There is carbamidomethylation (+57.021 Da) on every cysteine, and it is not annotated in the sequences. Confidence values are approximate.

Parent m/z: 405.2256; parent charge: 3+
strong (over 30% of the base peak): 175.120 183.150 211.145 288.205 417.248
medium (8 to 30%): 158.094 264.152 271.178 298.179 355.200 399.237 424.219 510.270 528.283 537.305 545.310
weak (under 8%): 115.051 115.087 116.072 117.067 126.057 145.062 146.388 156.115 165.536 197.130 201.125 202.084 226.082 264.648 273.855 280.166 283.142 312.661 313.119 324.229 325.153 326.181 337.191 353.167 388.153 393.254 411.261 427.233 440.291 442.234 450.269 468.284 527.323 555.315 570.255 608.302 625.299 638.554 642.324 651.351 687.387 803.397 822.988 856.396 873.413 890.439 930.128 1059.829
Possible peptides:
1) IPLSGSNQEIR - firm
Calculated mass: 1212.6463 Da
Error: +7.2 ppm
Matched intensity: 81%
Backbone bonds with an ion: 9 of 10
Organism: Homo sapiens
Neutral mass: 1212.655 Da
Peak identities:
117.07,int SG-CO
145.06,int SG
158.09,y1-NH3
175.12,y1
183.15,a2
201.13,int LS
202.08,int SN
211.15,b2
264.15,y4-H2O++
264.65,y4-NH3++
271.18,y2-NH3
280.17,int PLS-H2O
288.21,y2
298.18,int PLS
324.23,b3
355.20,int PLSG
393.25,b4-H2O
399.24,y3-H2O
411.26,b4
417.25,y3
440.29,a5
442.23,int PLSGS
450.27,b5-H2O
468.28,b5
527.32,a6
528.28,y4-NH3
537.31,b6-H2O
545.31,y4
555.32,b6
642.32,y5-NH3
651.35,b7-H2O
803.40,y7
873.41,y8-NH3
890.44,y8

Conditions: The analysed material came from Homo sapiens. The protease here was trypsin. Peptides were fragmented with HCD.